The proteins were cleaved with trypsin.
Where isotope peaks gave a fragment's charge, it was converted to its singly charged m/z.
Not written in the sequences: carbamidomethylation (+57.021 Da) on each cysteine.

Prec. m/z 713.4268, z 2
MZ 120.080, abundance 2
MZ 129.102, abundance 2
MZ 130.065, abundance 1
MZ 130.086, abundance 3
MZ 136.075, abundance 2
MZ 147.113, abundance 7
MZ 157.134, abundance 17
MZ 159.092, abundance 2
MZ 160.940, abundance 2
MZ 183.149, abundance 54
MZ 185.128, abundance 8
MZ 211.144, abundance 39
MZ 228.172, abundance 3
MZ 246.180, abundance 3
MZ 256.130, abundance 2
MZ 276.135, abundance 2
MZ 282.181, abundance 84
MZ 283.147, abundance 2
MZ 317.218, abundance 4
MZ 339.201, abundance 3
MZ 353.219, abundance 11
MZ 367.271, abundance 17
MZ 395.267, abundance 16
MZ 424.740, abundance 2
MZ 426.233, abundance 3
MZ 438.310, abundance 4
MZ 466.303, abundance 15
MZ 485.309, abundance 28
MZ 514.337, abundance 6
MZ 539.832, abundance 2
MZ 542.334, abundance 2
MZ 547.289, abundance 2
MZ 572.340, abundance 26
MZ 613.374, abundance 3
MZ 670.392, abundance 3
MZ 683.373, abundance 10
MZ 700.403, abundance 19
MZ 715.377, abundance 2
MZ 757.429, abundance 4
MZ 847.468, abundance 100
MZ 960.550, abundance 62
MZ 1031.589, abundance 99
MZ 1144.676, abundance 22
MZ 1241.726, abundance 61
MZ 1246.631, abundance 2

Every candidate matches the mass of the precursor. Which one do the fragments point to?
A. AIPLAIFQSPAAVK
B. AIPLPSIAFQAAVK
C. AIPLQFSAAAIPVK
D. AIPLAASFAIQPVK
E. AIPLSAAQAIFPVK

AIPLAIFQSPAAVK, candidate A. The b and y ion matches total 15 for A, 9 for B, 10 for C, 10 for D and 8 for E.

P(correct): 99%
Identified fragments: 847.468 y8, 1031.589 y10, 282.181 b3, 960.550 y9, 1241.726 y12, 183.149 internal-IP-CO, 211.144 internal-IP, 485.309 y5, 572.340 y6, 1144.676 y11, 700.403 y7, 157.134 a2, 367.271 a4, 395.267 b4, 466.303 b5, 683.373 y7-NH3, 185.128 b2, 147.113 y1, 317.218 y3, 438.310 a5, 246.180 y2, 228.172 y2-H2O, 670.392 internal-PLAIFQ, 130.086 y1-NH3, 339.201 internal-PAAV, 256.130 internal-SPA, 276.135 internal-FQ, 542.334 internal-PLAIF, 129.102 y1-H2O, 120.080 F immonium